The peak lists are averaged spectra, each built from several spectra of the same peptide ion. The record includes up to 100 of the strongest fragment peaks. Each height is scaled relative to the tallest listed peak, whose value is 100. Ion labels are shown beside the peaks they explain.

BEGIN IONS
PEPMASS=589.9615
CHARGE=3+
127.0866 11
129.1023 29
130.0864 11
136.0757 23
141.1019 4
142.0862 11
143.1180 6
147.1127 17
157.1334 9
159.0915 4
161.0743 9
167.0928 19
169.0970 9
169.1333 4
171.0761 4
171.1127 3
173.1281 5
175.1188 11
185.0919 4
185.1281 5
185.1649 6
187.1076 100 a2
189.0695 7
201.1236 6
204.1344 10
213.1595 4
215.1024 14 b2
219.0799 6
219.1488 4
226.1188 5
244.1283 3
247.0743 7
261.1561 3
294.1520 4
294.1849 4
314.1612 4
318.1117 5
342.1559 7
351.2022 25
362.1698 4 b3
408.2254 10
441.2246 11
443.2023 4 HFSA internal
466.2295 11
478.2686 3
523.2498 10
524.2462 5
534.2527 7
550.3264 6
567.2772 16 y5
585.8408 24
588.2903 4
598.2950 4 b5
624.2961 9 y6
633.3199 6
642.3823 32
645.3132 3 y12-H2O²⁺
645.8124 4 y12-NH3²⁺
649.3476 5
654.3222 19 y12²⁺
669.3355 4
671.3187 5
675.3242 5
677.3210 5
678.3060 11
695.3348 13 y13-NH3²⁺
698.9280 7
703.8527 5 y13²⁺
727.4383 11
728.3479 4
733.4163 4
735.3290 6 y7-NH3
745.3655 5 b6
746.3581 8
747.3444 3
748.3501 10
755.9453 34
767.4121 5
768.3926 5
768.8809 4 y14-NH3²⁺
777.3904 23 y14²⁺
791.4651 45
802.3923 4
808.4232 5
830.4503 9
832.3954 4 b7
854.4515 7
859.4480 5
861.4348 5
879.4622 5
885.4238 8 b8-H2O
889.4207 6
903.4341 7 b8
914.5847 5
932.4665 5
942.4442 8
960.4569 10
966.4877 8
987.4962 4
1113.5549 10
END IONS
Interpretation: DVFVHFSAIQGN(deam)GFKT
ID confidence: 99%
Formula: C82H118N20O24
Source protein: Cold shock-like protein CspC (cspC, P0A9Y6)
Residues: 28-43
Organism: Escherichia coli

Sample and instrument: Organism(s): Escherichia coli. MS2 fragmentation method: HCD.